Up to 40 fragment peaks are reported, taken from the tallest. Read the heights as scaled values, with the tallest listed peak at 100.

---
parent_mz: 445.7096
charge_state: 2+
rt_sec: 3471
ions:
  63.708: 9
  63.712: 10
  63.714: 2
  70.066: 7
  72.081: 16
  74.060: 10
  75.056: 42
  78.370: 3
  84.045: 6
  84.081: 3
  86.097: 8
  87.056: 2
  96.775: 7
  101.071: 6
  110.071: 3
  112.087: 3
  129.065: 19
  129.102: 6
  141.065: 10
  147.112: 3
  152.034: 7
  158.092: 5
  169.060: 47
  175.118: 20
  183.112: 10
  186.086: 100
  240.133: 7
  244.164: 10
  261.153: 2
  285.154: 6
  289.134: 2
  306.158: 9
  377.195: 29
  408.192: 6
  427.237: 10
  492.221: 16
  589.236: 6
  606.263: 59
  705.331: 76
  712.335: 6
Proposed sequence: GQVNDAMR - secure, 99%
Mods: none
Intensity explained: 68%
Bonds covered: 6 of 7
Stretches of unproven order: G1-Q2
Annotated peaks: y1+ 175.118, y2+ 306.158, y3+ 377.195, y4+ 492.221, y5+ 606.263, y6+ 705.331, b2+ 186.086, b3+ 285.154, y2-NH3+ 289.134, y5-NH3+ 589.236, y7-H2O++ 408.192, b2-NH3+ 169.060, a2+ 158.092, imm V 72.081, imm Q-NH3 84.045, imm N 87.056, imm Q 101.071, imm R-NH3 112.087

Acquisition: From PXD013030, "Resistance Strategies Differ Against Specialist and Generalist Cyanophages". Recorded for this sample: organism: Synechococcus; treatment: cyanophage infection. Protein digestion was performed with trypsin. MS instrument: Q Exactive | fragmentation: HCD.